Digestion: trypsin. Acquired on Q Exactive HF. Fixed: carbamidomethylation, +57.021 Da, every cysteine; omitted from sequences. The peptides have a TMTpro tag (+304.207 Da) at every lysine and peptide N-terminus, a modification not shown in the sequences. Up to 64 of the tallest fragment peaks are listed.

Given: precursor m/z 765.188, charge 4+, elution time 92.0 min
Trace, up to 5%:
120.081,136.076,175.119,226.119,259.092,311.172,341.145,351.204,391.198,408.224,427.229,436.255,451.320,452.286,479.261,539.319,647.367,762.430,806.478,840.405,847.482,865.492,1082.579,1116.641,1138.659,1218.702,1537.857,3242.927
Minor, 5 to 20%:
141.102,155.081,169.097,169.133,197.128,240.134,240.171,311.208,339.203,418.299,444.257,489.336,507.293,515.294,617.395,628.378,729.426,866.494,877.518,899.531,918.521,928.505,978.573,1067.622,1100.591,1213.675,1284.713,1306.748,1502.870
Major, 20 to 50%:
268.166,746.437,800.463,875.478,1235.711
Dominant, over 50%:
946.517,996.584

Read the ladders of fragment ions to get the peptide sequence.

The precursor ion (m/z 765.188, charge 4+) has a neutral mass of 3056.723 Da.

y ions: C-terminus first, starting mass water plus a proton (19.018):
y1 175.119: +156.101 = R
y? 444.257: +269.138 = a stretch that the mass alone does not identify
y? 515.294: +71.037 = A
y? 628.378: +113.084 = L/I
y? 729.426: +101.048 = T
y? 800.463: +71.037 = A
y? 899.531: +99.068 = V
y? 996.584: +97.053 = P
y? 1067.622: +71.038 = A
y? 1138.659: +71.037 = A
y? 1235.711: +97.052 = P
y? 1306.748: +71.037 = A
y? 1502.870: +196.122 = possibly P + V (order not shown)
Subtract the last y ion from the whole peptide (MH+): 1554.86 = a stretch that the mass alone does not identify

From the N-terminus, the b series, with one proton (1.007) as its origin:
b1 418.299: +417.292 = L/I with the terminal +304.21
b2 489.336: +71.037 = A
b3 617.395: +128.059 = Q
b4 746.437: +129.042 = E
b5 875.478: +129.041 = E
b6 946.517: +71.039 = A
b8 1100.591: +154.074 = possibly G + P (order not shown)
b9 1213.675: +113.084 = L/I
b10 1284.713: +71.038 = A

From b 1284.713, y 1502.870 and the neutral mass: 271.15 = a stretch that the mass alone does not identify

Combined: LAQEEA<154.074>LA<271.15><196.122>APAAPVATLA<269.138>R. These steps give only the mass of each gap. I and L are not distinguished.

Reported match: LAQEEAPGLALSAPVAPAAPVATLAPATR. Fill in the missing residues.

PG accounts for the 154.074 gap (calc. 154.074).
LSA accounts for the 271.15 gap (calc. 271.153).
PV accounts for the 196.122 gap (calc. 196.121).
PAT accounts for the 269.138 gap (calc. 269.138).
Whole peptide: calculated 3056.719 Da, measured 3056.723.

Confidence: near certain
Labelled peaks:
- b6, 946.52
- y10, 996.58
- y13, 1235.71
- b5, 875.48
- PGL internal, 268.17
- y8, 800.46
- b4, 746.44
- b8, 1100.59
- y7, 729.43
- b3, 617.40
- APGL internal, 339.20
- y5, 515.29
- PV-CO internal, 169.13
- y4, 444.26
- PV internal, 197.13
- PG internal, 155.08
- b2, 489.34
- AP internal, 169.10
- APA internal, 240.13
- b9, 1213.68
- y6, 628.38
- y14, 1306.75
- b10, 1284.71
- PVAPAA internal, 507.29
- y16, 1502.87
- y11, 1067.62
- b1, 418.30
- y9, 899.53
- b6-H2O, 928.51
- y10-H2O, 978.57
- a6, 918.52
- AP-CO internal, 141.10
- y12, 1138.66
- PVAPA internal, 436.26
- PGLAL internal, 452.29
- a5, 847.48
- y4-NH3, 427.23
- APAA internal, 311.17
- APG internal, 226.12
- EE internal, 259.09
- b13-H2O, 1537.86
- y1, 175.12
- b8-H2O, 1082.58
- PGLALS internal, 539.32